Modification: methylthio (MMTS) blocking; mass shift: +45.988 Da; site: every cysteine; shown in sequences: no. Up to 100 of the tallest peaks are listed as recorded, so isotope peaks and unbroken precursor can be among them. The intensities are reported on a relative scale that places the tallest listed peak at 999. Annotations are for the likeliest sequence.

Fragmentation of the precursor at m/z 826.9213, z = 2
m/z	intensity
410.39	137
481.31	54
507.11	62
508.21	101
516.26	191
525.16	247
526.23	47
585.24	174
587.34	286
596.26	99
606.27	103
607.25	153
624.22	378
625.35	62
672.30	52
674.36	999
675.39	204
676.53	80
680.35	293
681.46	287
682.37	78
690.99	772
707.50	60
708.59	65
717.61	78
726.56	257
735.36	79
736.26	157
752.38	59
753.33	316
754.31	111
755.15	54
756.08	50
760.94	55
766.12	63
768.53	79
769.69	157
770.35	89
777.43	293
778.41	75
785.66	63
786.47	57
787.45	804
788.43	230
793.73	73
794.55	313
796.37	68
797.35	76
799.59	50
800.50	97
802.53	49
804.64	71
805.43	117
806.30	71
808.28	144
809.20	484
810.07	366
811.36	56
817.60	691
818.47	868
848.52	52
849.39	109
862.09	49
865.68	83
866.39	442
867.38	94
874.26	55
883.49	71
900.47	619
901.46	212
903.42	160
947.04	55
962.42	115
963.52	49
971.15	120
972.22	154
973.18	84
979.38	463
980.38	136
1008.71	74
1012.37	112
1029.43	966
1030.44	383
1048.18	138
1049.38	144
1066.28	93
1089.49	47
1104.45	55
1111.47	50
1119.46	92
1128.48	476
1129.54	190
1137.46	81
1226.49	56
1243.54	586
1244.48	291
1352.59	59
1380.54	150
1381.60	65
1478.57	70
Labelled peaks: {"674.36": "y6", "1029.43": "y9", "787.45": "y7", "690.99": "y12++", "817.60": "precursor-H2O++", "900.47": "y8", "1243.54": "y11", "1128.48": "y10", "979.38": "b9", "866.39": "b8", "1030.44": "y9 isotope", "624.22": "b6", "753.33": "b7", "1244.48": "y11 isotope", "587.34": "y5", "726.56": "y13++", "525.16": "b5", "788.43": "y7 isotope", "901.46": "y8 isotope", "675.39": "y6 isotope", "516.26": "y4", "1129.54": "y10 isotope", "736.26": "b7-NH3", "607.25": "b6-NH3", "1380.54": "y12", "1049.38": "b10-NH3", "980.38": "b9 isotope", "962.42": "b9-NH3", "754.31": "b7 isotope", "849.39": "b8-NH3", "606.27": "b6-H2O", "508.21": "b5-NH3", "596.26": "a6", "867.38": "b8 isotope", "1066.28": "b10", "1119.46": "b11-H2O", "770.35": "y7-NH3 or y14++", "1137.46": "b11", "735.36": "b7-H2O", "883.49": "y8-NH3", "1478.57": "b14", "1381.60": "y12 isotope", "625.35": "b6 isotope", "507.11": "b5-H2O", "963.52": "b9-NH3 isotope", "526.23": "b5 isotope"}
Best candidate: NSAHDVEIISANNIR, probability 99%
Modifications: none
Explained intensity: 65%
Bond coverage: 11 of 14
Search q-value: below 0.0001
Measured neutral mass: 1651.828 Da

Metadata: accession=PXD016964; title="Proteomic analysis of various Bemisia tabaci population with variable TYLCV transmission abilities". The sample originates from Bemisia tabaci. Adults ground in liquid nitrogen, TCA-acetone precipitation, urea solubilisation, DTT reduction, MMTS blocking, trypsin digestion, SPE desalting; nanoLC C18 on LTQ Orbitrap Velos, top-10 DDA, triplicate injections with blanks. Recorded for this sample: material: whole adult insects; medium: cotton seedlings. Digest: trypsin. Measurements were performed with LTQ Orbitrap Velos as the instrument. Fragments were measured at unit resolution, so match them within 0.5 m/z.